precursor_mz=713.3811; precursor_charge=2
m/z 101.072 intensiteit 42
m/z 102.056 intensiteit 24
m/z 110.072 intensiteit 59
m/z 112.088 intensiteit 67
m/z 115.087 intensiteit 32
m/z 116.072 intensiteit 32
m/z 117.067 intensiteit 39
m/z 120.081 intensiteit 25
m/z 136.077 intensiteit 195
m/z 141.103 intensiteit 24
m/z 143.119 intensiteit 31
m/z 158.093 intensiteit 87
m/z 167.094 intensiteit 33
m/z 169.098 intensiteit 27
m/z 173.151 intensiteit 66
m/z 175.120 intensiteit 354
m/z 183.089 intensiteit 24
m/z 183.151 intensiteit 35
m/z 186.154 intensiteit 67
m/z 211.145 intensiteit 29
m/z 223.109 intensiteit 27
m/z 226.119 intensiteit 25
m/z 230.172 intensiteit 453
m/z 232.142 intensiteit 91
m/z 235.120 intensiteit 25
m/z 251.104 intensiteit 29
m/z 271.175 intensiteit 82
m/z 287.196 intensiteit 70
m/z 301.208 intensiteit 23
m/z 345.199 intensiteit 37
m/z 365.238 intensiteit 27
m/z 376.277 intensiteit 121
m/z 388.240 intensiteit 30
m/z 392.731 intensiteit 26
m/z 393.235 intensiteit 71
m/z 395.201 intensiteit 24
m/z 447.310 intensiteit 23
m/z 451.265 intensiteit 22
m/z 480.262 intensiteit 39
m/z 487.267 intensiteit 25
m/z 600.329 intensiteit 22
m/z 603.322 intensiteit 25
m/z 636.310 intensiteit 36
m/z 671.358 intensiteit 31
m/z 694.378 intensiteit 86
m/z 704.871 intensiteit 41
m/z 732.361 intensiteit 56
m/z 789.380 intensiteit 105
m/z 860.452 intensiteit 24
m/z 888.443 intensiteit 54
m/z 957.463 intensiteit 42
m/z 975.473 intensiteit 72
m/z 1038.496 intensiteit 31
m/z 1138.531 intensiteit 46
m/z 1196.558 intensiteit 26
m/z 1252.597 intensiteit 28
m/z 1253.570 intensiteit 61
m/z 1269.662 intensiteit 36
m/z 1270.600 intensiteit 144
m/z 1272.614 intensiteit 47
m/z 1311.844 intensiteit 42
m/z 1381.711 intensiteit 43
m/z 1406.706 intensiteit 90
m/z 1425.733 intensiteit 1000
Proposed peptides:
1) [+229.1629]-GTGGTEGVSYLR: 0.99
Formula: C58[13C]4H101N16[15N]O21
Calculated monoisotopic mass: 1424.7462 Da
Source protein: Tryptophan 2,3-dioxygenase (kynA, Q0K7X7)
Residues: 265-276
Labelled peaks:
mz,ion
136.077,imm Y
158.093,y1-17
175.120,y1
271.175,y2-17
287.196,b1
388.240,b2
451.265,y3
603.322,b5
694.378,y6
704.871,prec-17^2
732.361,b6
789.380,b7
888.443,b8
957.463,b9-18
975.473,b9
1038.496,y10
1138.531,b10
1425.733,prec

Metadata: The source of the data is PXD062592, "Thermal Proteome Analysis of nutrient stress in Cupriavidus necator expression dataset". The specimen is from Cupriavidus necator H16. Recorded for this sample: strain: H16; material: cells. Digestion of the proteins employed trypsin. The peptides were measured on Q Exactive. Fragments with a clear isotope pattern were recalculated as singly charged ions.